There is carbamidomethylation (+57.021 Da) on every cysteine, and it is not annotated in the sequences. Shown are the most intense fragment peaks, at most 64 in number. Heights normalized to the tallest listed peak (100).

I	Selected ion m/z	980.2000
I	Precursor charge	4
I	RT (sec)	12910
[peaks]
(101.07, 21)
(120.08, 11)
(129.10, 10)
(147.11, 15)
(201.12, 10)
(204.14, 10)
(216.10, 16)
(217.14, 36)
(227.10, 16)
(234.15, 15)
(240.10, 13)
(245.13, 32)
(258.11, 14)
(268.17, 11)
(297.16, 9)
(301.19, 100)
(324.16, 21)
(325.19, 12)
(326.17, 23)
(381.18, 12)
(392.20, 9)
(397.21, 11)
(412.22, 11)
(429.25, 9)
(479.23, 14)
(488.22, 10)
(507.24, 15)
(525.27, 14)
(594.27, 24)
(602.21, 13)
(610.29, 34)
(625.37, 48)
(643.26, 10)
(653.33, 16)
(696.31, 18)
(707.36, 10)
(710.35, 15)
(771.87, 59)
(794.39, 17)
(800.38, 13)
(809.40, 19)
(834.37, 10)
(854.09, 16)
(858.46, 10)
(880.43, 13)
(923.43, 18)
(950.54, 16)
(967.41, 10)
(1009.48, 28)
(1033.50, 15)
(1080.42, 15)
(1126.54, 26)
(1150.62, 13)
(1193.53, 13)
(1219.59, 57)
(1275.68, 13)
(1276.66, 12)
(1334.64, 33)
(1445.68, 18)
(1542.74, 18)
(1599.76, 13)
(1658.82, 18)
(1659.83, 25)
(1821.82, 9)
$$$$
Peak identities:
m/z 101.07: imm. Q
m/z 120.08: imm. F
m/z 129.10: y1-H2O
m/z 147.11: y1
m/z 201.12: int(LS)
m/z 216.10: int(SQ)
m/z 217.14: a2
m/z 227.10: int(PE)
m/z 234.15: y2
m/z 240.10: int(QE-H2O)
m/z 245.13: b2
m/z 258.11: int(QE)
m/z 297.16: int(PAQ)
m/z 324.16: int(PPE)
m/z 326.17: int(PLD)
m/z 381.18: int(GPPE)
m/z 392.20: b3
m/z 397.21: int(PLDA)
m/z 479.23: b4
m/z 507.24: y5
m/z 525.27: int(PLDAQ)
m/z 594.27: y6
m/z 602.21: int(PEEMD)
m/z 610.29: y12++
m/z 653.33: int(PLDAQQ)
m/z 707.36: y7
m/z 771.87: y15++
m/z 794.39: y8
m/z 800.38: y16++
m/z 834.37: b7
m/z 923.43: y9
m/z 1126.54: y22++
m/z 1193.53: b10
m/z 1219.59: y12
m/z 1445.68: y14
m/z 1542.74: y15
m/z 1599.76: y16
Best candidate: MLFSPEEMDLSQEQPLDAQQGPPEPAQESLSGSESK isolated at M+1 (85%)
Modifications: none
Explained intensity: 57%
Source protein: Prolyl 3-hydroxylase 1 (P3H1, Q32P28)
Residues: 696-731
Protein's organism: Homo sapiens
Neutral mass: 3916.771 Da (M+1 peak)
Order taken from the database: M1-L2, P5-E7, M8-L10, S11-Q14, P15-Q20, P23-E24, P25-Q27, G32-E34

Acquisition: Species: Homo sapiens. Conditions of this sample: material: cells; extract: HLA class I bound peptides (immunoprecipitation); fraction: SCX fraction 1. Which fragmentation method? HCD.